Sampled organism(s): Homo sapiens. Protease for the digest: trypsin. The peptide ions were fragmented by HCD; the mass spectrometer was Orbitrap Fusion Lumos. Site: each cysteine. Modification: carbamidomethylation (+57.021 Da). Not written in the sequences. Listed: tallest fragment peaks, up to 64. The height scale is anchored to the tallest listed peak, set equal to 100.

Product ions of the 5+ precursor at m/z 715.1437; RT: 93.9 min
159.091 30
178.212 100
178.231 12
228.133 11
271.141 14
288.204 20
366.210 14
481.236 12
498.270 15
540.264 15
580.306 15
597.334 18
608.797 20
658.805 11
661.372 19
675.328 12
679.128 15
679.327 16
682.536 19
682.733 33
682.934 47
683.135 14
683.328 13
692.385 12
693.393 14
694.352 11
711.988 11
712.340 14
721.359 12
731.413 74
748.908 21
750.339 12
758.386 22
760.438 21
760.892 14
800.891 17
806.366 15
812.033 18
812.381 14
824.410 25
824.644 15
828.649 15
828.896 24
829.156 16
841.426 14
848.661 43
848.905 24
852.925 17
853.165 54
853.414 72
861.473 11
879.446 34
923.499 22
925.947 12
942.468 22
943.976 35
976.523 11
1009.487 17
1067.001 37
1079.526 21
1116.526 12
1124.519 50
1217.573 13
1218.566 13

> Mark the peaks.
1124.52 = y16++ | 1067.00 = y15++ | 943.98 = y13++ | 879.45 = y12++ | 159.09 = immonium W | 758.39 = y11++ | 923.50 = b8+ | 942.47 = y7+ | 1079.53 = y8+ | 608.80 = y9++ | 288.20 = y2+ | 812.03 = y17+++ | 1009.49 = y14++ | 679.33 = b6-H2O+ | 540.26 = y8++ | 841.43 = y6+ | 694.35 = y5+

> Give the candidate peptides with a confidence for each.
YPIEHGIITNWDDMEK[+114.0429]IWHHTFYNELR, 98%

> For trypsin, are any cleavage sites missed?
No site was missed.

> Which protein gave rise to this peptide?
Actin, alpha skeletal muscle (ACTA1, P68133), residues 71 to 97 (shared; other genes: 1).